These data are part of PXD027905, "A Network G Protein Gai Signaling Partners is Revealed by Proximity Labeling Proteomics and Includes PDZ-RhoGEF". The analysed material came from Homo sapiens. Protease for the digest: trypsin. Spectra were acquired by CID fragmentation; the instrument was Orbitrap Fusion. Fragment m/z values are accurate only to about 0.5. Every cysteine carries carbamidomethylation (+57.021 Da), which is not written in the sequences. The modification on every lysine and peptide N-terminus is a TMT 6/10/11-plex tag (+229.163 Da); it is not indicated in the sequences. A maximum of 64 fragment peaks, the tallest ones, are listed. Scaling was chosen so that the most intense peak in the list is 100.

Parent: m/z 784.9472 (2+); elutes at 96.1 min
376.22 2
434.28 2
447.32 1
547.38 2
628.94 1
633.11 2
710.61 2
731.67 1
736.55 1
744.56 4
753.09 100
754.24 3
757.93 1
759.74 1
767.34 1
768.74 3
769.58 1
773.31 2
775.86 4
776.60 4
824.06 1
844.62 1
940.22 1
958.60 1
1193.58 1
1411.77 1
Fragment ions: 376.22: y1 +K; 447.32: y2 +A; 434.28: b2 +GF; 547.38: b3 +I; 1193.58: b9; 744.56: y5-NH3; 775.86: p-H2O++
Peptide call: GFINM[Oxidation]QSVAK (0.90)
Mods: oxidation on M5
Chemical formula: C64[13C]8H119N15[15N]2O19S
Monoisotopic mass: 1567.8798 Da
Explained intensity: 10%
Protein match: Death-inducer obliterator 1 (DIDO1, Q9BTC0)
Residues: 1059-1068
Precursor neutral mass: 1567.880 Da
Residues whose order the peaks leave open: G1-F2, N4-V8